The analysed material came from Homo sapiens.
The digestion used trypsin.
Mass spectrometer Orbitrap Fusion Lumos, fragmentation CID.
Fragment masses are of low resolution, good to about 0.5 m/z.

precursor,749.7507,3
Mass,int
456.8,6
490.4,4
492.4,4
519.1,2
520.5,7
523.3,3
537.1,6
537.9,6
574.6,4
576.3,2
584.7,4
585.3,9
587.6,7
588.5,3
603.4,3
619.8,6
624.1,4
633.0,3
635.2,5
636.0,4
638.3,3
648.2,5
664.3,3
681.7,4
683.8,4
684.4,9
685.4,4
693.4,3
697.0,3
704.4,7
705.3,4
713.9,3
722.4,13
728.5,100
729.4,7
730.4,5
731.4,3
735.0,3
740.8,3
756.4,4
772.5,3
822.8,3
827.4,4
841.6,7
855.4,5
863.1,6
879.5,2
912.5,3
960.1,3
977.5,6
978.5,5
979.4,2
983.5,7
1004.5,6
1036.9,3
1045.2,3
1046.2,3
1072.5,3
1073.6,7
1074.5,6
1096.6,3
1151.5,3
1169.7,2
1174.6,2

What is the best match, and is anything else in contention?
(+229.16)-VLNEAVGALM(+15.99)YHTITLTR [99%]

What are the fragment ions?
728.5 is a5, 585.3 is y5-18, 704.4 is y6, 983.5 is b8, 841.6 is y7, 1004.5 is y8, 855.4 is b6, 490.4 is y4, 756.4 is b5, 705.3 is y6 isotope, 603.4 is y5, 1151.5 is y9, 1096.6 is b9, 912.5 is b7, 879.5 is b14^2

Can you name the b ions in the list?
b5, b6, b7, b8, b9 and b14.